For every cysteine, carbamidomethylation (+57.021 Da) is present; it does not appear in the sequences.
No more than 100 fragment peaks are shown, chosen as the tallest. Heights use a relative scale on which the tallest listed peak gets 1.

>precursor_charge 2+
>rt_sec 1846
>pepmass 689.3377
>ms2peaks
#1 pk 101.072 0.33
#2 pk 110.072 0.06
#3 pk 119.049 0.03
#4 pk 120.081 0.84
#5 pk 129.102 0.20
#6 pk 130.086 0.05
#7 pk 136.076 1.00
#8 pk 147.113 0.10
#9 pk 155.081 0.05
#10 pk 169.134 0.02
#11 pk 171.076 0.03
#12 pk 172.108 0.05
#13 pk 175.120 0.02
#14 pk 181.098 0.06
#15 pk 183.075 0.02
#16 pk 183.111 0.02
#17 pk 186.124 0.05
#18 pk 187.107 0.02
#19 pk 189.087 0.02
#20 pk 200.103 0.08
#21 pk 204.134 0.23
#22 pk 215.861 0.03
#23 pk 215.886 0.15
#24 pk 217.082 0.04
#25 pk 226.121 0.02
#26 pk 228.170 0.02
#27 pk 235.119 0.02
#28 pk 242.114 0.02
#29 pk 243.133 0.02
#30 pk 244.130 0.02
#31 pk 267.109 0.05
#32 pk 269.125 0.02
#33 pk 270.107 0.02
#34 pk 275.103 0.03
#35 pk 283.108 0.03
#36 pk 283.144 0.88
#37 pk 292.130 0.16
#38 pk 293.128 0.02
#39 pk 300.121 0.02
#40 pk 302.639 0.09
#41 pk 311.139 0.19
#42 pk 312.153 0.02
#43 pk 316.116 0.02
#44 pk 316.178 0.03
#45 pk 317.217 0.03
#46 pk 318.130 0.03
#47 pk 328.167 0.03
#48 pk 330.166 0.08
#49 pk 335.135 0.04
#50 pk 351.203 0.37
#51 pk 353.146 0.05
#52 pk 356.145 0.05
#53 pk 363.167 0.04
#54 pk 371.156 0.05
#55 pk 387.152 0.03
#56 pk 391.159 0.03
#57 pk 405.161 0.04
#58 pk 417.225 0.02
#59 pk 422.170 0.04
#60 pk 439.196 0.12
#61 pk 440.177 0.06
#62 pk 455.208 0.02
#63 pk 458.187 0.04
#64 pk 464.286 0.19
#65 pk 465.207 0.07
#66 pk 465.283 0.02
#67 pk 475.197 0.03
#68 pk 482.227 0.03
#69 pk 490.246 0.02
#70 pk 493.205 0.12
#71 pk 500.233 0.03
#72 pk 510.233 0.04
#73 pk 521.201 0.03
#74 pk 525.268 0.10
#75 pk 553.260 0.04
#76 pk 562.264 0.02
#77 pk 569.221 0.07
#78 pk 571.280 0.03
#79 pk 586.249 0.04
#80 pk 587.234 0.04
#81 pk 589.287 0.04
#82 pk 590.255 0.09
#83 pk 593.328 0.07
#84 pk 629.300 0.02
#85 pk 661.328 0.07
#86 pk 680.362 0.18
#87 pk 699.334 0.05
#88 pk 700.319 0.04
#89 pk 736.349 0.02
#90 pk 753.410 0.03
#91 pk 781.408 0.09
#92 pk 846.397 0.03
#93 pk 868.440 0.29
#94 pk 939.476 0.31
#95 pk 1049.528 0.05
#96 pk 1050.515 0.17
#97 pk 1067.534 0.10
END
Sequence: FYQASTSELFGK
How sure: very strong
PTMs: none
Share of listed intensity explained: 76%
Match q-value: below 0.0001
Organism: Echinococcus multilocularis
Residues the ladder does not order: F1-Y2
Assignments: immonium Q = 101.072, immonium F = 120.081, y1-H2O = 129.102, y1-NH3 = 130.086, immonium Y = 136.076, y1 = 147.113, internal ST-H2O = 171.076, internal QA-CO = 172.108, y2-H2O = 186.124, y2-NH3 = 187.107, internal ST = 189.087, internal QA = 200.103, y2 = 204.134, internal SE = 217.082, internal EL = 243.133, a2 = 283.144, internal YQ = 292.130, b2-H2O = 293.128, internal TSE-H2O = 300.121, b2 = 311.139, internal SEL-H2O = 312.153, internal TSE = 318.130, internal SEL = 330.166, y3 = 351.203, internal YQA = 363.167, internal STSE = 405.161, b3-NH3 = 422.170, b3 = 439.196, y4 = 464.286, b4-NH3 = 493.205, b4 = 510.233, y10-H2O^2 = 525.268, y5 = 593.328, y6 = 680.362, y7 = 781.408, y8 = 868.440, y9 = 939.476, y10-H2O = 1049.528, y10-NH3 = 1050.515, y10 = 1067.534

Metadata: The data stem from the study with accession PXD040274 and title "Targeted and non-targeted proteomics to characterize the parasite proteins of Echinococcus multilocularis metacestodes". The origin of the sample is Echinococcus multilocularis. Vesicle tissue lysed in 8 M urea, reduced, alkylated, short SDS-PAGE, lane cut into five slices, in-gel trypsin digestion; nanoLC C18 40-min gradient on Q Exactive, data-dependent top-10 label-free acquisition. Recorded for this sample: material: metacestode vesicle tissue; method: nanoLC C18, Q Exactive, data-dependent label-free. Digestion of the proteins employed trypsin. The data were collected using HCD fragmentation.